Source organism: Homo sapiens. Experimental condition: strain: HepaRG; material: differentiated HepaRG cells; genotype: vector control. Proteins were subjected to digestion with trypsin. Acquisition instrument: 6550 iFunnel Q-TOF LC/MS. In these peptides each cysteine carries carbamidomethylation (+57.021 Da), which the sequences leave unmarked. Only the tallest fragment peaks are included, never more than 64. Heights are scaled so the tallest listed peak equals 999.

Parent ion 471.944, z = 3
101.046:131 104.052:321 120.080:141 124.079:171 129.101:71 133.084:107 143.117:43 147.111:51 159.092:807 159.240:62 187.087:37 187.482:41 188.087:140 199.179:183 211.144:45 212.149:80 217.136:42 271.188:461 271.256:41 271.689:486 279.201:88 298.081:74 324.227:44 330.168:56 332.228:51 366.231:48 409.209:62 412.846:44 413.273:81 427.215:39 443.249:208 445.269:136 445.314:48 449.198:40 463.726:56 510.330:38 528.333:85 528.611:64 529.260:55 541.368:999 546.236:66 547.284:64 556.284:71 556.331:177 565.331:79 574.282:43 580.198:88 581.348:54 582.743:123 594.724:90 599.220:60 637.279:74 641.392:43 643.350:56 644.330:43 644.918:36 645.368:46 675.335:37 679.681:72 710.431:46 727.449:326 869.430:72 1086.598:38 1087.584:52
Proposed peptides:
1) ILTDIMWPIIAK (firm, 99%)
PTMs: none | Theoretical neutral mass: 1412.8101 Da | Explained intensity: 51% | From protein: Bifunctional coenzyme A synthase (COASY, Q13057) | Organism: Homo sapiens | Precursor neutral mass: 1412.810 Da
Annotated peaks: 104.052 = immonium M | 129.101 = y1-H2O | 147.111 = y1 | 159.092 = immonium W | 199.179 = a2 | 211.144 = int PI | 271.188 = y5²⁺ | 324.227 = int PII | 443.249 = b4 | 528.333 = a5 | 541.368 = y5 | 546.236 = int DIMW | 556.331 = b5 | 727.449 = y6 | 1086.598 = y9